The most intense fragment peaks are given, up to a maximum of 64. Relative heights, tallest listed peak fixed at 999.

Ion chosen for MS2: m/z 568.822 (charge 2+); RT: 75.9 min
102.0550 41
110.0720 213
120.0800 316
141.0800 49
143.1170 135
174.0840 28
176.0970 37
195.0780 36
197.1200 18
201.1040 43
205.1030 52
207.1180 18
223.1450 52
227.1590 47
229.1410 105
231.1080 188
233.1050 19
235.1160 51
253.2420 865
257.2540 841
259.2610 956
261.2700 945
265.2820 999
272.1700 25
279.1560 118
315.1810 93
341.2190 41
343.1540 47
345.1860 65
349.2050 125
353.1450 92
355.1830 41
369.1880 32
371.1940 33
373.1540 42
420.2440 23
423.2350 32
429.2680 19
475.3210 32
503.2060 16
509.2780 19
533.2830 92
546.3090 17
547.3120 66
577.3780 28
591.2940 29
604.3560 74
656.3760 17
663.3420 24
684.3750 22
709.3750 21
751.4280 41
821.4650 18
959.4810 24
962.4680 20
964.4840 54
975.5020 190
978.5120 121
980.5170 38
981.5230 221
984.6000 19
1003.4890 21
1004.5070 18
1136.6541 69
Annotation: none made
Assignment: unknown
Precursor neutral mass: 1135.629 Da

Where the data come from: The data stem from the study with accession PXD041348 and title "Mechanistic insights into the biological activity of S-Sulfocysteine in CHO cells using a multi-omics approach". Sample organism: Cricetulus griseus. Digestion protease: trypsin. Instrument = timsTOF Pro.